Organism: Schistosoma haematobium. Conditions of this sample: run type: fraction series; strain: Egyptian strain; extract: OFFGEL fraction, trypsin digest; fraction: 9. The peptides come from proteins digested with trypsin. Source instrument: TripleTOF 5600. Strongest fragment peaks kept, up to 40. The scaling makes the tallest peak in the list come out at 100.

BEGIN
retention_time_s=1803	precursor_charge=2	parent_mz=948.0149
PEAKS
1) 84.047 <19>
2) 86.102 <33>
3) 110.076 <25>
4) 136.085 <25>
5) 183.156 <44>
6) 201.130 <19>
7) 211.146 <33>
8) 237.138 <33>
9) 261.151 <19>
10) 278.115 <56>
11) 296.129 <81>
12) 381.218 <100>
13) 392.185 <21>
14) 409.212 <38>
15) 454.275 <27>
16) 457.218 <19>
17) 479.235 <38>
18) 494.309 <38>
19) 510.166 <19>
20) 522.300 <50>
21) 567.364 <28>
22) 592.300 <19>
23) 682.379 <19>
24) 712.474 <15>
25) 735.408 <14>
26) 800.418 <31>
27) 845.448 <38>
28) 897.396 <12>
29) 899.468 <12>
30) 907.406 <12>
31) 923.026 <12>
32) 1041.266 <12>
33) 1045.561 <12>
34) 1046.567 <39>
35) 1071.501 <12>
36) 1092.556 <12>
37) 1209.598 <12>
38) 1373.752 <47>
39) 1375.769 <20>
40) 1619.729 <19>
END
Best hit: (-17.03)-QSPLISQLSLYDIAHVK (0.99)
Share of listed intensity explained: 48% | Bond coverage: 8 of 16 | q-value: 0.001 | Measured neutral mass: 1894.015 Da
Ion assignments: 278.115 -> b3-H2O; 296.129 -> b3; 381.218 -> a4; 392.185 -> b4-NH3; 409.212 -> b4; 454.275 -> y4; 522.300 -> b5; 567.364 -> y5; 592.300 -> b6-NH3; 682.379 -> y6; 735.408 -> y13-NH3^2; 845.448 -> y7; 1045.561 -> y9; 1373.752 -> y12